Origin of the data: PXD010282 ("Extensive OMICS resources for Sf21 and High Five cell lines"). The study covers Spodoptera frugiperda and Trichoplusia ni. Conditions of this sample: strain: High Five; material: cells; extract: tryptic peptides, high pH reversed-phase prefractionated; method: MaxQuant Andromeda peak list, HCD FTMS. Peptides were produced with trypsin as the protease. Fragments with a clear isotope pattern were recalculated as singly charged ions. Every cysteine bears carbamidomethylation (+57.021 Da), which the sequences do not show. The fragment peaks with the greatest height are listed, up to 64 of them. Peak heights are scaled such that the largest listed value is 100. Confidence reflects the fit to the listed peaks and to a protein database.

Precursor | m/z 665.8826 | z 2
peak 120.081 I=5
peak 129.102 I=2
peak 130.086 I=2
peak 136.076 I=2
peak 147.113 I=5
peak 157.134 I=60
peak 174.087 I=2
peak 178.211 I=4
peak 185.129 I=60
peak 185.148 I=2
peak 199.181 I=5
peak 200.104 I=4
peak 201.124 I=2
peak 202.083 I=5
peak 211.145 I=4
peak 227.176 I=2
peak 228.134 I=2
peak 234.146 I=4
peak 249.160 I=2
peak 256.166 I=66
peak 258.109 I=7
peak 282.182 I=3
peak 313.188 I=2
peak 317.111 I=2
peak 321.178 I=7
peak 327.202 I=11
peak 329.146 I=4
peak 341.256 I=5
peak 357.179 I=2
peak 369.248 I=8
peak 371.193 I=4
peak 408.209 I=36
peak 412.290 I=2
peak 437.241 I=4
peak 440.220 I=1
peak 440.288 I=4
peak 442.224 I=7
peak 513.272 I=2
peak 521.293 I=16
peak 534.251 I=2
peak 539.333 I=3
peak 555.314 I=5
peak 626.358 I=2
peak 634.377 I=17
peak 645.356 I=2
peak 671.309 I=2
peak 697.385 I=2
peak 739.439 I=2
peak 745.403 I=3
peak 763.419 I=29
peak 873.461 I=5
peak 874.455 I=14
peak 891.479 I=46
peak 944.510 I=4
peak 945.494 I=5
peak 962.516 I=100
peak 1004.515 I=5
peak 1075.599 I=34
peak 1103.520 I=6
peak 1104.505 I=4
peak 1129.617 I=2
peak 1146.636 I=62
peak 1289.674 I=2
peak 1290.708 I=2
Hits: {"AIALAQELISSSK": 0.99}
Calculated monoisotopic mass: 1329.7504 Da
Precursor error: +0.2 ppm
Explained intensity: 87%
Source protein: U4/U6 small nuclear ribonucleoprotein Prp3-like (LOC113506270, A0A7E5WX90)
Location: 69-81
Protein's organism: Trichoplusia ni
Peak identities:
147.113 → y1
234.146 → y2
321.178 → y3
408.209 → y4
521.293 → y5
634.377 → y6
763.419 → y7
891.479 → y8
962.516 → y9
1075.599 → y10
1146.636 → y11
185.129 → b2
256.166 → b3
369.248 → b4
440.288 → b5
697.385 → b7
129.102 → y1-H2O
130.086 → y1-NH3
745.403 → y7-H2O
873.461 → y8-H2O
874.455 → y8-NH3
437.241 → y8-H2O++
944.510 → y9-H2O
945.494 → y9-NH3
1129.617 → y11-NH3
157.134 → a2
341.256 → a4
412.290 → a5
199.181 → int. LI-CO
200.104 → int. AQ
201.124 → int. IS
227.176 → int. LI
258.109 → int. QE
313.188 → int. LAQ
329.146 → int. AQE
371.193 → int. QEL